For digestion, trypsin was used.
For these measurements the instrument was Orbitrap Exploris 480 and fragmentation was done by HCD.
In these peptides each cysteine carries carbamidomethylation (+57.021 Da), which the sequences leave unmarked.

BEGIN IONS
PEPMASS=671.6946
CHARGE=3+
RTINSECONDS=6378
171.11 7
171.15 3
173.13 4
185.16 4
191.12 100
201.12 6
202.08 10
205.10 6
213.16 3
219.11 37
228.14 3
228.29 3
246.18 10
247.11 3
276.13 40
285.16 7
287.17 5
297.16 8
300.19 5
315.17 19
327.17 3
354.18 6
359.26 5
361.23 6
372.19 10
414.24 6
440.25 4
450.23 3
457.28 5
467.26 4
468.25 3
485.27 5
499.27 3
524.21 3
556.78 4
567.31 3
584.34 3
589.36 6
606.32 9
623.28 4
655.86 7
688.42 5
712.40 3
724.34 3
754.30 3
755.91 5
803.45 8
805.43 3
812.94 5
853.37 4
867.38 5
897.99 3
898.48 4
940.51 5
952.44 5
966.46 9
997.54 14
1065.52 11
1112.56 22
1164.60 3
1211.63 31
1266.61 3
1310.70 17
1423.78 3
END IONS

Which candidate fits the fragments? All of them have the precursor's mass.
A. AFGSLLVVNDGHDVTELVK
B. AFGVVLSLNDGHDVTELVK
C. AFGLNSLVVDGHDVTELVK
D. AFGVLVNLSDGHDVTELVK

AFGLNSLVVDGHDVTELVK, labeled C.

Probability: 99%
Peaks accounted for:
171.11: internal GL
173.13: internal SL-CO
185.16: internal LV-CO
191.12: a2
201.12: internal SL
202.08: internal NS
205.10: internal FG
213.16: internal LV
219.11: b2
228.14: internal LN
246.18: y2
276.13: b3
285.16: internal GLN
297.16: internal LNS-H2O
300.19: internal SLV
315.17: internal LNS
359.26: y3
372.19: internal GLNS
414.24: internal NSLV
499.27: y9²⁺
556.78: y10²⁺
589.36: y5
606.32: y11²⁺
655.86: y12²⁺
688.42: y6
712.40: y13²⁺
755.91: y14²⁺
803.45: y7
812.94: y15²⁺
897.99: y17²⁺
898.48: y17²⁺+i
940.51: y8
997.54: y9
1112.56: y10
1211.63: y11
1310.70: y12
1423.78: y13